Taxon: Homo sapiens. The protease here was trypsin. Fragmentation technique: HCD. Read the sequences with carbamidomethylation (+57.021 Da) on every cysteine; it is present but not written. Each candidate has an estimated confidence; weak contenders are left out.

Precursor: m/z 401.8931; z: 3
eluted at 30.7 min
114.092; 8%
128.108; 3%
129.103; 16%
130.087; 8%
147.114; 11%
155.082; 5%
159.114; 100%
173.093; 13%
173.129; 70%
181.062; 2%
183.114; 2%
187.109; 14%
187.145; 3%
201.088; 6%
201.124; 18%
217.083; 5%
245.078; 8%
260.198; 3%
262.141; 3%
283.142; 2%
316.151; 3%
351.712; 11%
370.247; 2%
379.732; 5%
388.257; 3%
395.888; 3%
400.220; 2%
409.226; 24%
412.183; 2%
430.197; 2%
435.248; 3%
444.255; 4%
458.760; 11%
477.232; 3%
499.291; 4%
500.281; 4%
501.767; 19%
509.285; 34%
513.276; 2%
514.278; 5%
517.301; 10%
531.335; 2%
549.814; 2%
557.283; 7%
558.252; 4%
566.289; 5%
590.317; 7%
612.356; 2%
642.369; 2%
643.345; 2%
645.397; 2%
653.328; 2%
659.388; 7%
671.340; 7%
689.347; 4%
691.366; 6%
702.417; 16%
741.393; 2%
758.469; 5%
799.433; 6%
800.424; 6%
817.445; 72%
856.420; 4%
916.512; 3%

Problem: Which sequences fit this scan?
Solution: SVTVN[Deamidated]GKEQLK [high, 99%]

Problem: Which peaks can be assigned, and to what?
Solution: 147.114 is y1, 260.198 is y2, 388.257 is y3, 517.301 is y4, 645.397 is y5, 702.417 is y6, 351.712 is y6++, 817.445 is y7, 409.226 is y7++, 916.512 is y8, 458.760 is y8++, 509.285 is y9++, 187.109 is b2, 129.103 is y1-H2O, 130.087 is y1-NH3, 370.247 is y3-H2O, 499.291 is y4-H2O, 799.433 is y7-H2O, 800.424 is y7-NH3, 400.220 is y7-H2O++, 549.814 is y10-H2O++, 159.114 is a2, 395.888 is p-H2O+++, 173.129 is internal-VT-CO, 183.114 is internal-VT-H2O, 201.124 is internal-VT, 316.151 is internal-TVN[Deamidated], 430.197 is internal-N[Deamidated]GKE

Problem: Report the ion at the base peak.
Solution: At m/z 159.114: a2, corresponding to the first 2 residues (SV), charge 1+, minus CO.

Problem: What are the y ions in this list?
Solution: y1, y2, y3, y4, y5, y6, y7, y8 and y9.

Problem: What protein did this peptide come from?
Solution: DnaJ homolog subfamily B member 8 (DNAJB8, Q8NHS0), residues 217 to 227.

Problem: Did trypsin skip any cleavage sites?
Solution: 1 skipped, after K7.